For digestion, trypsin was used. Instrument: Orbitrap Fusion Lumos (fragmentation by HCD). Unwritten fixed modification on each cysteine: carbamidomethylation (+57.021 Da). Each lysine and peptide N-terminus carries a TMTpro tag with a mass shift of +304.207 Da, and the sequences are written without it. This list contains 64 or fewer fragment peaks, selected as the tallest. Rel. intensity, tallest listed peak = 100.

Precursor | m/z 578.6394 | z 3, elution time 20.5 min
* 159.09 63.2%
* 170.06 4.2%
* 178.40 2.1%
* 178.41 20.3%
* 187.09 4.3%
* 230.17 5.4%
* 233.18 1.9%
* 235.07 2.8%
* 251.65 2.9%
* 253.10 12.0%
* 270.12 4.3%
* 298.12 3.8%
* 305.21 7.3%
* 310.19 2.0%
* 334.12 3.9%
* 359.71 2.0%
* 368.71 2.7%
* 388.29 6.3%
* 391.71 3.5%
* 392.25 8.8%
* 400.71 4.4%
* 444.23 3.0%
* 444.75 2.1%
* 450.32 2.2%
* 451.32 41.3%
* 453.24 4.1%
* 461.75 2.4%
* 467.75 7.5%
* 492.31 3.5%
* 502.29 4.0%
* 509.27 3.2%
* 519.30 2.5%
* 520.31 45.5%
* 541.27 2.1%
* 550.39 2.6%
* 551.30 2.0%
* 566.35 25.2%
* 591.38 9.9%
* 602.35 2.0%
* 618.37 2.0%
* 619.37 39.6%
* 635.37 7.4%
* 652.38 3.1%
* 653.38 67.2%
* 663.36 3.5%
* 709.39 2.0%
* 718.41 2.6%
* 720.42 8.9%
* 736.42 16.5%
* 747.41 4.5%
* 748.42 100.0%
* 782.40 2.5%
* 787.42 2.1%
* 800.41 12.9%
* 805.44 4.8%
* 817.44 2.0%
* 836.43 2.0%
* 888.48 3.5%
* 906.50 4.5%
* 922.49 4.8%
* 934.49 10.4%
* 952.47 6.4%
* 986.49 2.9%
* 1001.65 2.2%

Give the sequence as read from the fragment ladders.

Neutral mass 1732.896 Da (precursor m/z 578.6394, 3+).

The y ladder begins at 19.018 (water plus a proton) and is read from the C-terminus:
y1 451.32: +432.30 = K(+304.21)
y2 566.35: +115.03 = D
y3 653.38: +87.03 = S
y4 800.41: +147.03 = M(+15.99)
y5 986.49: +186.08 = W
Gap between the last y ion and the whole peptide (MH+): 747.41 = an unresolved gap

We read the b series from the N-terminus, starting from a proton (1.007):
b1 392.25: +391.24 = S with the terminal +304.21
b2 520.31: +128.06 = Q
b3 619.37: +99.06 = V
b4 748.42: +129.05 = E
b5 934.49: +186.07 = W

The peptide in the match is SQVEWM[Oxidation]SDK, at 1732.895 Da by calculation.

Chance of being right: 0.99
Interpreted peaks:
m/z 159.09: immonium W
m/z 235.07: int. M[Oxidation]S
m/z 305.21: tag ion
m/z 334.12: int. WM[Oxidation]
m/z 368.71: y4-CH4SO++
m/z 391.71: y4-H2O++
m/z 392.25: b1
m/z 400.71: y4++
m/z 451.32: y1
m/z 492.31: a2
m/z 502.29: b2-H2O
m/z 520.31: b2
m/z 566.35: y2
m/z 591.38: a3
m/z 602.35: b3-NH3
m/z 619.37: b3
m/z 635.37: y3-H2O
m/z 653.38: y3
m/z 720.42: a4
m/z 736.42: y4-CH4SO
m/z 748.42: b4
m/z 782.40: y4-H2O
m/z 800.41: y4
m/z 906.50: a5
m/z 922.49: y5-CH4SO
m/z 934.49: b5
m/z 986.49: y5